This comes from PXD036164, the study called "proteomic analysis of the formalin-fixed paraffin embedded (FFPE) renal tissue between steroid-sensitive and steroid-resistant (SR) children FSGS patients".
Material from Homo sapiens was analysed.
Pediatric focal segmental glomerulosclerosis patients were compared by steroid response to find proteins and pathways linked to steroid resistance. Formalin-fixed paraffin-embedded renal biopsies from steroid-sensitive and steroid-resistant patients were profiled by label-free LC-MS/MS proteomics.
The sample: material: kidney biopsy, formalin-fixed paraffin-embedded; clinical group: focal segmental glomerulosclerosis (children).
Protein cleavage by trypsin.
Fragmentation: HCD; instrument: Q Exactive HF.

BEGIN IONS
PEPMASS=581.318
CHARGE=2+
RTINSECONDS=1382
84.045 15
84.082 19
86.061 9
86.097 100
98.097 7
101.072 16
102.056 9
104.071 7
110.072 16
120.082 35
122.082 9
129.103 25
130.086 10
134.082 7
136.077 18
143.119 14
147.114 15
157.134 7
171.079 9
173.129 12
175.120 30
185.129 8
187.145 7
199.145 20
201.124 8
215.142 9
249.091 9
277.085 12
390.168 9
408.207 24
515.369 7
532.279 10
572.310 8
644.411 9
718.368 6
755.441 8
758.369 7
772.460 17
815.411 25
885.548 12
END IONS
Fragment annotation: y1 at 147.114, y5 at 644.411, y6 at 772.460, y7 at 885.548, b2 at 277.085, b3 at 390.168, y1-H2O at 129.103, y1-NH3 at 130.086, y6-NH3 at 755.441, a2 at 249.091, prec-H2O++ at 572.310, immonium E-H2O at 84.045, immonium K-NH3 at 84.082, immonium L/I at 86.097, immonium Q at 101.072, immonium E at 102.056
Top hit: M[Oxidation]ELQE[Methyl]IQLK
Estimated confidence: 45%
Next best: M[Oxidation]EIQE[Methyl]IQLK (confidence 45%)
Observed mass: 1160.621 Da